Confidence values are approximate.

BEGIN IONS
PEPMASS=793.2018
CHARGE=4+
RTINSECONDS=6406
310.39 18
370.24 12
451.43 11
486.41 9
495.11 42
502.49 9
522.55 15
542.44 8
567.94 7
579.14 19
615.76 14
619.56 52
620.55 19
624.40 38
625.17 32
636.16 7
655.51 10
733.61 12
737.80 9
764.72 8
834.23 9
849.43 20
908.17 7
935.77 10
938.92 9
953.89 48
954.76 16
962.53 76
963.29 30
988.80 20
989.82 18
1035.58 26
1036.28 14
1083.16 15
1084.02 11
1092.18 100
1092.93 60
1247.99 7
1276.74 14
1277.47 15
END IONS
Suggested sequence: DTIVLLC[Carbamidomethyl]K[TMTpro]PEPELNAAIPSANPAK[TMTpro] (0.90)
Mods: carbamidomethylation on C7, a TMTpro tag on K8 and a TMTpro tag on K24 | Cleavages seen: 9 of 23 | Precursor neutral mass: 3168.778 Da
Identified fragments: y3 2+ (310.39) | y1 (451.43) | y7 2+ (495.11) | y2 (522.55) | b5 (542.44) | y3 (619.56) | y3 isotope (620.55) | b8 2+ (624.40) | b6 (655.51) | y4 (733.61) | b10 2+ (737.80) | y14 2+ (849.43) | y7 (988.80) | b8 (1247.99)

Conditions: Organism(s): Homo sapiens. The digesting enzyme was trypsin. Precursors were fragmented using CID. MS2 resolution: low (0.5 m/z tolerance).